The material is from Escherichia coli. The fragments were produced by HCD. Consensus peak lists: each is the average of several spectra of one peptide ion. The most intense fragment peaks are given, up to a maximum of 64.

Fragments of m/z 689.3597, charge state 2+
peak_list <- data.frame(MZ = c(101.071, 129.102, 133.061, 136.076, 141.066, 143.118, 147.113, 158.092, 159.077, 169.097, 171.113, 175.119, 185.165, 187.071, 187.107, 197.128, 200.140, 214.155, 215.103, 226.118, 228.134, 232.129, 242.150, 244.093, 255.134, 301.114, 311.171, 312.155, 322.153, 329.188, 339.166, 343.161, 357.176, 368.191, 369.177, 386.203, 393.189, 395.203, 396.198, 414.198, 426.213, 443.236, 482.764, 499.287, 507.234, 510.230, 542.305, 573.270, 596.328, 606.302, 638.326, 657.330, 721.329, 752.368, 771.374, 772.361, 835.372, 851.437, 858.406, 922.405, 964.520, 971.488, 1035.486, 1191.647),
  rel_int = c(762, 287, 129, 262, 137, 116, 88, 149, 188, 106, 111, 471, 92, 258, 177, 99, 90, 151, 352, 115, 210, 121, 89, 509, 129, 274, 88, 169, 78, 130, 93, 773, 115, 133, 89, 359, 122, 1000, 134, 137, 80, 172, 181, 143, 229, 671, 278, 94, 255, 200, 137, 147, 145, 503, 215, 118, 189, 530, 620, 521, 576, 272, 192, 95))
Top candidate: GEGGILVNKN[+0.9840]GYR - 99%
Modified residues: deamidation on N10
Chemical formula: C59H96N18O20
Intensity explained: 46%
Bond coverage: 10 of 12
Protein: Fumarate reductase flavoprotein subunit (frdA, P00363)
Protein positions: 250-262
Order taken from the database: G1-E2, G11-Y12
Peaks accounted for: 136.076 is imm. Y, 143.118 is GI-CO internal, 158.092 is y_1-NH3, 159.077 is a_2, 171.113 is GI internal, 175.119 is y_1, 187.071 is b_2, 228.134 is GGI internal, 244.093 is b_3, 301.114 is b_4, 357.176 is EGGI internal, 386.203 is a_5, 395.203 is y_3, 414.198 is b_5, 482.764 is y_8²⁺, 510.230 is y_4, 596.328 is y_11²⁺, 638.326 is y_5, 752.368 is y_6, 851.437 is y_7, 964.520 is y_8, 1191.647 is y_11